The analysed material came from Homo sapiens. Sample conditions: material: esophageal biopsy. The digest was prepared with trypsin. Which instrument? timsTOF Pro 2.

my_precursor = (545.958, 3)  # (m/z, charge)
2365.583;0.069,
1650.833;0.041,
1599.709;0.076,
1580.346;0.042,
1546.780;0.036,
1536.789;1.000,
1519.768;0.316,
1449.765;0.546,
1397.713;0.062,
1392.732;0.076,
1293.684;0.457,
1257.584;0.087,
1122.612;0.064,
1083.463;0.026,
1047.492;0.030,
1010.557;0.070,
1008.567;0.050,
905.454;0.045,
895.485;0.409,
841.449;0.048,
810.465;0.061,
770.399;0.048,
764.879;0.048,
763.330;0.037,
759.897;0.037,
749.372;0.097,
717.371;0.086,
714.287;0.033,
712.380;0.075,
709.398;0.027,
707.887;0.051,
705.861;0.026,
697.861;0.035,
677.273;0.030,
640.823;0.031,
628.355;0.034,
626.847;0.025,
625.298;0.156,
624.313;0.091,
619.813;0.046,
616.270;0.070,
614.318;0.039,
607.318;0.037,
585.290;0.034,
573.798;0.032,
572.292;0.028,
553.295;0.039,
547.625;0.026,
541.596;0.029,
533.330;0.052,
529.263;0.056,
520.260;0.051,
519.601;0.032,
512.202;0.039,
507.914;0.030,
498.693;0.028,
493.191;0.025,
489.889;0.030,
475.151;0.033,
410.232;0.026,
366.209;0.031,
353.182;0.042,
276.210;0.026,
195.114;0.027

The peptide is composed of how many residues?
Its length is 15 residues.

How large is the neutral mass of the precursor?
1634.852 Da, from (m/z − 1.00728) × 3.

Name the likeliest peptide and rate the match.
VSGVGNNISFEEKKK
Confidence: 99%
Other possibilities: none in contention

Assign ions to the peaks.
493.191 internal-SFEE | 553.295 y9-NH3^2+ | 759.897 y14-H2O^2+ | 895.485 y7 | 1008.567 y8 | 1122.612 y9 | 1293.684 y11 | 1392.732 y12 | 1449.765 y13 | 1519.768 y14-NH3 | 1536.789 y14